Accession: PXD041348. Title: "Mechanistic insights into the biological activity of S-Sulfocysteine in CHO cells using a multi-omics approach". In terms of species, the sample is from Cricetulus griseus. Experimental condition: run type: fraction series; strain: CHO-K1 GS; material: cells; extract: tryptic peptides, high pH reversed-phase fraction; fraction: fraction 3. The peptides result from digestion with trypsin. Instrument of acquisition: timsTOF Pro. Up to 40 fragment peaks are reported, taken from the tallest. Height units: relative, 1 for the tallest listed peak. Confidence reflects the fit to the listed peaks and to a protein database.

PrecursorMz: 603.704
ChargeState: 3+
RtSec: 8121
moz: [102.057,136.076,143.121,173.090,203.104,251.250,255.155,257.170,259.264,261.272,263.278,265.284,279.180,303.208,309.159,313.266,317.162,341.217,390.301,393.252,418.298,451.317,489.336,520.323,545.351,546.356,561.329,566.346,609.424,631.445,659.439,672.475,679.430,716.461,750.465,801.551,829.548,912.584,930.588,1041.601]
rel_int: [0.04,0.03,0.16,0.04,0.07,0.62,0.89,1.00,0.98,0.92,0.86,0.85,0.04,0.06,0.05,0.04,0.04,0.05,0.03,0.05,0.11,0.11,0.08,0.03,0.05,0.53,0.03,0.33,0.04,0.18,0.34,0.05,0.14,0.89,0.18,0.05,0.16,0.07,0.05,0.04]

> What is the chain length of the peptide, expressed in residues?
Peptide length = 12 residues.

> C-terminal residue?
K = lysine.

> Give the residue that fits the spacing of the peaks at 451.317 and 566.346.
The match is aspartate (D): gap 115.029, residue mass 115.027.

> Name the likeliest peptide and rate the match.
1. [TMTpro]-LAGLGLTEAIDK[TMTpro] - high

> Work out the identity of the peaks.
341.217 -> GLGL internal, 390.301 -> a1, 418.298 -> b1, 451.317 -> y1, 489.336 -> b2, 546.356 -> b3, 566.346 -> y2, 631.445 -> a4, 659.439 -> b4, 679.430 -> y3, 716.461 -> b5, 750.465 -> y4, 801.551 -> a6, 829.548 -> b6, 912.584 -> b7-H2O, 930.588 -> b7

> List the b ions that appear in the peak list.
b1, b2, b3, b4, b5, b6 and b7.

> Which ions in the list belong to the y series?
y1, y2, y3 and y4.